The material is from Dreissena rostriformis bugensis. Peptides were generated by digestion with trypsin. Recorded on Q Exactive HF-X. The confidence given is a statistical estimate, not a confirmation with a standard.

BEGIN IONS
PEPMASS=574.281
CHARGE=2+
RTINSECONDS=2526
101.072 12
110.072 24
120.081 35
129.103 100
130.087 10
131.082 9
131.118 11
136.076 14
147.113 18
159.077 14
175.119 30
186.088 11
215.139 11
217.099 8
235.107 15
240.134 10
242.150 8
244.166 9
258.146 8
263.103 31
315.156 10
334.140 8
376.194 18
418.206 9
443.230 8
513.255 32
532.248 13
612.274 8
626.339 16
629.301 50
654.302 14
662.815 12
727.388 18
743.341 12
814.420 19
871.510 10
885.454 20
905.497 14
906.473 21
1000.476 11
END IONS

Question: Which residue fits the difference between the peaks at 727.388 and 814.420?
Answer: Subtraction gives 87.032, which matches the residue mass of serine (S) (87.032).

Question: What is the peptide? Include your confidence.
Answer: FDASTLHSNR, probability 0.90

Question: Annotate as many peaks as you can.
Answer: 120.081 Imm-F; 513.255 y4; 263.103 b2; 175.119 y1; 110.072 Imm-H; 885.454 y8; 814.420 y7; 376.194 y3; 727.388 y6; 626.339 y5; 235.107 a2; 159.077 internal AS; 1000.476 y9; 215.139 internal TL; 131.082 internal AS-CO; 443.230 y8^2; 334.140 b3

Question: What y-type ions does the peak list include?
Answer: y1, y3, y4, y5, y6, y7, y8 and y9.

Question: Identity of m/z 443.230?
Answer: It is y8^2 at m/z 443.230: the last 8 residues (ASTLHSNR), charge 2+.